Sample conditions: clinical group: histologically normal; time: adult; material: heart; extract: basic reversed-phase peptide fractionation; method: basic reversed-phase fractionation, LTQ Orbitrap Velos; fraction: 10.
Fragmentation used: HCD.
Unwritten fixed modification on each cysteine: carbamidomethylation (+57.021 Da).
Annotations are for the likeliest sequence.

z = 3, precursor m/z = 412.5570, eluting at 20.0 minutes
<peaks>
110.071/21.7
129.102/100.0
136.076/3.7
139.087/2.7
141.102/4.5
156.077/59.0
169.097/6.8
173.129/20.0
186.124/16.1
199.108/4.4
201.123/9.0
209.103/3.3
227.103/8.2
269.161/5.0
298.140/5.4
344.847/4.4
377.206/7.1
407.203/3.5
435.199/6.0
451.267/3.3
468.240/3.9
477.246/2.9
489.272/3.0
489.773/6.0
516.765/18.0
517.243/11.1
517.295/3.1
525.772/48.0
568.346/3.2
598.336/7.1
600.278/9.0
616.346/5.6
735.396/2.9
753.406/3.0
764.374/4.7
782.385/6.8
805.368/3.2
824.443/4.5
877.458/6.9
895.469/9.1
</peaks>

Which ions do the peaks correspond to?
- 156.08: y1
- 269.16: y2
- 616.35: y5
- 753.41: y6
- 377.21: y6(2+)
- 824.44: y7
- 477.25: y8(2+)
- 525.77: y9(2+)
- 186.12: b2
- 451.27: y4-H2O
- 598.34: y5-H2O
- 735.40: y6-H2O
- 468.24: y8-H2O(2+)
- 516.77: y9-H2O(2+)
- 169.10: b2-NH3
- 173.13: int. SL-CO
- 199.11: int. PE-CO
- 201.12: int. SL
- 209.10: int. AH
- 227.10: int. PE
- 298.14: int. PEA
- 435.20: int. PEAH
- 110.07: immonium H

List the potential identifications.
GKPEAHFSLIH, probability 99%